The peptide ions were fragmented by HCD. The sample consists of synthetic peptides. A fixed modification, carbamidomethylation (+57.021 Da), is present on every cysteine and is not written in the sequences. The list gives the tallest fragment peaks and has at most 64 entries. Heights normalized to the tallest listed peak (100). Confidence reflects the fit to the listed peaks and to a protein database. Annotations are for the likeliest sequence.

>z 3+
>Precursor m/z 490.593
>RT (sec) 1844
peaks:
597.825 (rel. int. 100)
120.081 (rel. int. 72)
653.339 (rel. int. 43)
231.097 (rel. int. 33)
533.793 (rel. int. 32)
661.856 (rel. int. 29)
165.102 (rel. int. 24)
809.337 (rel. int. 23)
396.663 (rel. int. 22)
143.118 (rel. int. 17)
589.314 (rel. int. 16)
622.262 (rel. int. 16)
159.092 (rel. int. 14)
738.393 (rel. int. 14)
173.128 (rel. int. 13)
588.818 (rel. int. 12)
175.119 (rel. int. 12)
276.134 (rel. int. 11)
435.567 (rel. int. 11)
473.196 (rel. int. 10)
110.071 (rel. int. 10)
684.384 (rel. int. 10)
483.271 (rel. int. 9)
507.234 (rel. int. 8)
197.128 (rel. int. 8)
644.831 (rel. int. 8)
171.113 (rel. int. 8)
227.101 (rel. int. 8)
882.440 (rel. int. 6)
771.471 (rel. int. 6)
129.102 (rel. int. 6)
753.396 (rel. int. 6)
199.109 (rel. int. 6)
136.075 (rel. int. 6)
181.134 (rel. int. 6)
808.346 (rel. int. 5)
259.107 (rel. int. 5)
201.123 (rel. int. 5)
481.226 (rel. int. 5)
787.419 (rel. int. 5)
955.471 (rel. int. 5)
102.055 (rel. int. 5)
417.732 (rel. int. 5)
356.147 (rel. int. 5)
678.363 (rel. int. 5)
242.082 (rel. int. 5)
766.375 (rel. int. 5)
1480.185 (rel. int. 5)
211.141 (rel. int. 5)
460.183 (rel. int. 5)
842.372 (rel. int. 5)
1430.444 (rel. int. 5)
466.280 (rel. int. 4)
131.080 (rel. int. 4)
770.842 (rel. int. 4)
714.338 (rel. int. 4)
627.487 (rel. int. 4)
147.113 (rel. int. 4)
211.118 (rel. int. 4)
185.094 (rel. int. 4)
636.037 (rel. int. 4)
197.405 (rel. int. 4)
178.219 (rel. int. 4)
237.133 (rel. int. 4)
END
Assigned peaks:
y1 +R: 175.12
y6: 738.39
y8 2+ +AR: 483.27
y9 2+ +T: 533.79
y10 2+ +Q: 597.83
y11 2+ +Q: 661.86
b2 +FQ: 276.13
y10-H2O 2+: 588.82
y10-NH3 2+: 589.31
y11-NH3 2+: 653.34
b2-NH3: 259.11
internal PT-CO: 171.11
internal PT: 199.11
Imm-F: 120.08
Suggested sequence: FQQTARPTFFAR (confidence 0.99)
PTMs: none
Formula: C68H100N20O17
Monoisotopic mass: 1468.7575 Da
Explained intensity: 48%
Bonds covered: 6 of 11
Measured neutral mass: 1468.757 Da